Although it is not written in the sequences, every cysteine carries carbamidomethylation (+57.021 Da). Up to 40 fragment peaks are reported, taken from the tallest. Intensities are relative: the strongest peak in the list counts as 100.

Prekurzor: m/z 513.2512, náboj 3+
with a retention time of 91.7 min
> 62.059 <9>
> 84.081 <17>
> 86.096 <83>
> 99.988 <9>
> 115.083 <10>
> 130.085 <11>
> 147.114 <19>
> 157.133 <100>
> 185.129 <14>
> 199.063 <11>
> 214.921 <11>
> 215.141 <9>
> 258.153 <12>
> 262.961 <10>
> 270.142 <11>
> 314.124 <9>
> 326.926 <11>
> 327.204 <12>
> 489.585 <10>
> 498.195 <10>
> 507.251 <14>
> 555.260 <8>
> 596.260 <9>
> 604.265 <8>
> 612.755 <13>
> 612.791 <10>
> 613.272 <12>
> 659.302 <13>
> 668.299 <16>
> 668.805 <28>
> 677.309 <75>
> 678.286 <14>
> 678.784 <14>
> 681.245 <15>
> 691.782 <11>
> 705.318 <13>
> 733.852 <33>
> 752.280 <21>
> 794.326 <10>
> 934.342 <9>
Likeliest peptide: unassigned
Precursor neutral mass: 1536.732 Da

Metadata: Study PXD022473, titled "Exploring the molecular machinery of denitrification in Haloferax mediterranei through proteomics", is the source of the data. Species: Haloferax mediterranei ATCC 33500. The study characterises the membrane proteome of the haloarchaeon Haloferax mediterranei grown anaerobically with nitrate (denitrifying conditions). Membranes were solubilised with Triton X-100 into micelles, which were enriched for denitrification enzymes by two anion-exchange chromatography steps, and the crude extract and eluates were analysed by LC-MS/MS. Recorded for this sample: strain: R-4 (ATCC 33500); material: membrane fraction (detergent micelles); genotype: wild type; treatment: anaerobic with 50 mM nitrate (denitrifying); time: 6 days anaerobic incubation; medium: 20% salt water with 0.5% yeast extract; extract: Triton X-100 solubilised membrane proteins; method: reversed-phase peptide LC, positive ESI QTOF, Auto MS/MS. Cleavage enzyme: trypsin. The technique used to fragment the peptides was CID.